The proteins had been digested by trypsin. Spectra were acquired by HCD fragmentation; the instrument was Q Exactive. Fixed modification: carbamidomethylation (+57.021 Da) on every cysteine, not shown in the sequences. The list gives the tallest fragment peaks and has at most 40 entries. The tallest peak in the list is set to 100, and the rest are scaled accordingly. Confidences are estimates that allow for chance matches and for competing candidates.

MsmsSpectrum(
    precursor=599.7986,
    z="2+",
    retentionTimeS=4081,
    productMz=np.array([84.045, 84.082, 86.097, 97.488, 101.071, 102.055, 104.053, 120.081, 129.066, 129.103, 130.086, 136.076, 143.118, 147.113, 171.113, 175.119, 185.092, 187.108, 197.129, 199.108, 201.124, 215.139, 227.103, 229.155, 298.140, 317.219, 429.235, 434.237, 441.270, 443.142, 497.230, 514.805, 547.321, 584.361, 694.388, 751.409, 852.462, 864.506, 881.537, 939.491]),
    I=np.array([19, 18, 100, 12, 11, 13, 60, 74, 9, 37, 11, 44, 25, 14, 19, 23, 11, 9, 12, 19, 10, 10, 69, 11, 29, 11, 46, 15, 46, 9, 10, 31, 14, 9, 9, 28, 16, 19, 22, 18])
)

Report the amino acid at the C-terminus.
Arginine, R.

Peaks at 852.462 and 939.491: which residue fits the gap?
The difference is 87.029, which corresponds to serine (S), residue mass 87.032.

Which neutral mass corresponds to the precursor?
Result 1197.583 Da; calc: (m/z − 1.00728) × 2.

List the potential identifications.
AGMSTGFVTTAR
Chance of being right: 0.99
Other candidates: none close

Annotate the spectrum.
mz,ion
175.119,y1
547.321,y5
694.388,y6
751.409,y7
852.462,y8
939.491,y9
129.066,b2
101.071,a2
104.053,immonium M
120.081,immonium F

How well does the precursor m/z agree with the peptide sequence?
With a calculated m/z of 599.7979, the error comes to +1.2 ppm.

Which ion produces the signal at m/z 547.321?
m/z 547.321 is identified as y5, representing the last 5 residues (VTTAR), charge 1+.